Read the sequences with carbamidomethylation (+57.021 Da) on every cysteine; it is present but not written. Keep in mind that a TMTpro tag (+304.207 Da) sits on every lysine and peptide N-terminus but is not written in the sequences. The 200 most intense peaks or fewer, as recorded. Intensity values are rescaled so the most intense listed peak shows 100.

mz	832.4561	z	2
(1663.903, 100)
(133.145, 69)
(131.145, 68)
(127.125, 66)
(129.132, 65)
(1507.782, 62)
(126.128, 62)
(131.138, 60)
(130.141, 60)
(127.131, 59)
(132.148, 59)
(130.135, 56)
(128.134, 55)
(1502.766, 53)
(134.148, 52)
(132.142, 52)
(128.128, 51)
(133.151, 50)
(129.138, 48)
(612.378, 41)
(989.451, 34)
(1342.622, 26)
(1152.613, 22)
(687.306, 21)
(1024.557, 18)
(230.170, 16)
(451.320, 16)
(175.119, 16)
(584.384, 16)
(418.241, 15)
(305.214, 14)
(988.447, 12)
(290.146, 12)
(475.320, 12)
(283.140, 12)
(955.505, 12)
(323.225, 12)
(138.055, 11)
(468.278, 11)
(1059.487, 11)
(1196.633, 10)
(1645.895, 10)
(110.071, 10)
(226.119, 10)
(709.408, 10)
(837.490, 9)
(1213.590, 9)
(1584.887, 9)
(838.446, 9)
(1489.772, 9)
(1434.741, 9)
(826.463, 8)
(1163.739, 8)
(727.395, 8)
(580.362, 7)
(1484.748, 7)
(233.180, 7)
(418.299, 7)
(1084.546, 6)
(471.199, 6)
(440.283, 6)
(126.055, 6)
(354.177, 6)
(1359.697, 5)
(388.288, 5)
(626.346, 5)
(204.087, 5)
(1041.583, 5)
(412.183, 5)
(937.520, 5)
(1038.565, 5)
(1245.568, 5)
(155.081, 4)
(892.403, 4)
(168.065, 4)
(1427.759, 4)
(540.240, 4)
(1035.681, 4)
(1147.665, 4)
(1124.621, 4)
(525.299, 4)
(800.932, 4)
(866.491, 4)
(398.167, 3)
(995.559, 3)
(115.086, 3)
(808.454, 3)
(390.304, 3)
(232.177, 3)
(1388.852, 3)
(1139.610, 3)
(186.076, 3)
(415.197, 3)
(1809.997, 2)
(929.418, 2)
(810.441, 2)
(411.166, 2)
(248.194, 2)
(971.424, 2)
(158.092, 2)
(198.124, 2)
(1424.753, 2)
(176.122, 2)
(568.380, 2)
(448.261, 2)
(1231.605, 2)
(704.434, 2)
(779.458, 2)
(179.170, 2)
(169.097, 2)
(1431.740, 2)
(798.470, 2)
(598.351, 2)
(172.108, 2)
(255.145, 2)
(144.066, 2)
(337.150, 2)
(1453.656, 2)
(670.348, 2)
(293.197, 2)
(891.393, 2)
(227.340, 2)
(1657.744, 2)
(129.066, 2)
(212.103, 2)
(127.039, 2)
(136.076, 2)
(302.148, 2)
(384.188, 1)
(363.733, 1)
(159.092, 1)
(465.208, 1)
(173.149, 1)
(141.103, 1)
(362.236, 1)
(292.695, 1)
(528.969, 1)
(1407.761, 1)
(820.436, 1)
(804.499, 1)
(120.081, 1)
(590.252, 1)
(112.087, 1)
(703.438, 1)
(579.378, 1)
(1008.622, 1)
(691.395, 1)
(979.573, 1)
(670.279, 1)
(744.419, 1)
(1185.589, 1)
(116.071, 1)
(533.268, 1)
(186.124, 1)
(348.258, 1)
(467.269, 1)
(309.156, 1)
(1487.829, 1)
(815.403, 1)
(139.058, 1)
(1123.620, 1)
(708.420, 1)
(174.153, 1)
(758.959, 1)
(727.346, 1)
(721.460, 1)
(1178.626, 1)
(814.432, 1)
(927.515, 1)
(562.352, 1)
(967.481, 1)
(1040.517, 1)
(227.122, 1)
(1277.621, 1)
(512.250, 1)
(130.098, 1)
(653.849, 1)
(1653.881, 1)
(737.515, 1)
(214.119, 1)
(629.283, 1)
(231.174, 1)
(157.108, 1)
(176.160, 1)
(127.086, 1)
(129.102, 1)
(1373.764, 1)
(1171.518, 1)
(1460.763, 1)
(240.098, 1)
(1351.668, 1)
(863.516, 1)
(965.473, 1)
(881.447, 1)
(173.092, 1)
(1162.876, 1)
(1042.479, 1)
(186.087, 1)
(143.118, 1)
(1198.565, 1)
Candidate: YGTTVEEEK (90%)
Calculated monoisotopic mass: 1662.8962 Da; Explained intensity: 61%; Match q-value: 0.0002; Organism: Rattus norvegicus; Order not fixed by the main ion series: none
Peaks accounted for: 126.13: reporter ion, 127.13: reporter ion, 127.13: reporter ion, 128.13: reporter ion, 128.13: reporter ion, 129.13: reporter ion, 129.14: reporter ion, 130.14: reporter ion, 130.14: reporter ion, 131.14: reporter ion, 131.15: reporter ion, 132.14: reporter ion, 132.15: reporter ion, 133.15: reporter ion, 133.15: reporter ion, 134.15: reporter ion, 136.08: imm. Y, 305.21: whole tag, 440.28: a1, 451.32: y1, 468.28: b1, 525.30: b2, 562.35: y2-H2O, 580.36: y2, 598.35: a3, 626.35: b3, 691.40: y3-H2O, 709.41: y3, 727.40: b4, 798.47: a5, 808.45: b5-H2O, 820.44: y4-H2O, 826.46: b5, 838.45: y4, 927.52: a6, 937.52: y5, 955.51: b6, 1038.57: y6, 1084.55: b7, 1139.61: y7, 1178.63: y8-H2O, 1185.59: a8, 1196.63: y8, 1213.59: b8, 1663.90: precursor

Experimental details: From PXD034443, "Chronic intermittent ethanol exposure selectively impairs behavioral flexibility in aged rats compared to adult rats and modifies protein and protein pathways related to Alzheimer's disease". Organism(s): Rattus norvegicus. The sample: material: hippocampus; time: young adult (8 weeks old at start); tmt mix: ethanol gavage and water gavage rats; fraction: 17. Digestion protease: trypsin. Analysis was carried out on Q Exactive HF.